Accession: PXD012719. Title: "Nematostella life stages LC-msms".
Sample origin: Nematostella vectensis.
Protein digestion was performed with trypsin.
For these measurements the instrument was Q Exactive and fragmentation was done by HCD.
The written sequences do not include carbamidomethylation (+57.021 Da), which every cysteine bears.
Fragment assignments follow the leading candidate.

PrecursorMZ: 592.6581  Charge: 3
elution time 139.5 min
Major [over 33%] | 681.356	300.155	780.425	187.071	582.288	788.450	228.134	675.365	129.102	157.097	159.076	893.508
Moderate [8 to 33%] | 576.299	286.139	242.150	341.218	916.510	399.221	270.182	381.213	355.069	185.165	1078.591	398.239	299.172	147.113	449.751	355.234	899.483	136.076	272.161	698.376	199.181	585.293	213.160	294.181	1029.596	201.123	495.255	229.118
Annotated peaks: y_1+ +K 147.113 | y_2+ +F 294.181 | y_3+ +S 381.213 | y_4+ +N 495.255 | y_5+ +S 582.288 | y_6+ +V 681.356 | y_7+ +V 780.425 | y_8+ +L 893.508 | y_10+ +GQ 1078.591 | b_2+ +DA 187.071 | b_3+ +L 300.155 | b_4+ +V 399.221 | b_6+ +AD 585.293 | b_7+ +L 698.376 | y_1-H2O+ 129.102 | a_2+ 159.076 | a_3+ 272.161 | internal LV-CO 185.165 | internal DL-CO 201.123 | internal LV 213.160 | internal DL 229.118 | internal QL 242.150 | internal VAD 286.139 | internal LGQ 299.172 | internal QLV 341.218 | internal ALVA 355.234 | internal GQLV 398.239
Match: DALVADLGQLVVSNSFK (high, 99%)
Chemical formula: C79H130N20O26
Calculated mass: 1774.9465 Da
Precursor error: +3.4 ppm
Explained intensity: 71%
Source protein: Tudor domain-containing protein (NEMVEDRAFT_v1g246510, A7SP53)
Neutral mass: 1774.952 Da
Stretches of unproven order: D1-A2, A5-D6, G8-Q9